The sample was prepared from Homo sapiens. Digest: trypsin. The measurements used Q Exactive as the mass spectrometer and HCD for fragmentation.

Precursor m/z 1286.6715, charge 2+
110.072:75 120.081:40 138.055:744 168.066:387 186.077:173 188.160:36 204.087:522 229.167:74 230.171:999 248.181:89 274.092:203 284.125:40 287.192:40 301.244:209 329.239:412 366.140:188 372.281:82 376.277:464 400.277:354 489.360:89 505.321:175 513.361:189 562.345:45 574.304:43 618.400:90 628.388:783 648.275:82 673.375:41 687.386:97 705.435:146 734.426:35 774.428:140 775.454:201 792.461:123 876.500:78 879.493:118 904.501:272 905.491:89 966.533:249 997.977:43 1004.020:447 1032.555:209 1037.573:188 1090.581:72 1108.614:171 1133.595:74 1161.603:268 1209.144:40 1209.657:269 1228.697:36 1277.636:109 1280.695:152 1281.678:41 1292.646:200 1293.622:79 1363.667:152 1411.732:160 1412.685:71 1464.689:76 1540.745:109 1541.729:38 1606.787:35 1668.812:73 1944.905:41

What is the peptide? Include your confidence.
[+229.1629]-VALDFEQEMATAASSSSLEK[+229.1629]
ID confidence: 0.99
Other contenders: nothing close

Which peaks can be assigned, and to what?
230.17,whole tag
628.39,b4
376.28,y1
329.24,b1
400.28,b2
904.50,b6
1209.66,y10
1161.60,b8
966.53,y7
301.24,a1
1032.56,b7
775.45,b5
1292.65,b9
513.36,b3
1037.57,y8
505.32,y2
1108.61,y9
1411.73,y12
1280.70,y11
1363.67,b10
705.44,y4
792.46,y5
879.49,y6
618.40,y3
372.28,a2
876.50,a6
1668.81,y14
1090.58,y9-H2O
120.08,F immonium
1606.79,b13

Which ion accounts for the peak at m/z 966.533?
m/z 966.533 corresponds to y7, i.e. the last 7 residues (SSSSLEK), charge 1+.

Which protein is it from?
Actin, cytoplasmic 2 (ACTG1, P63261), residues 219 to 238; it is shared, with other genes numbering 2.

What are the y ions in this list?
y1, y2, y3, y4, y5, y6, y7, y8, y9, y10, y11, y12 and y14.

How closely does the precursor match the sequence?
Since the calculated m/z is 1286.6645, the error works out to +5.5 ppm.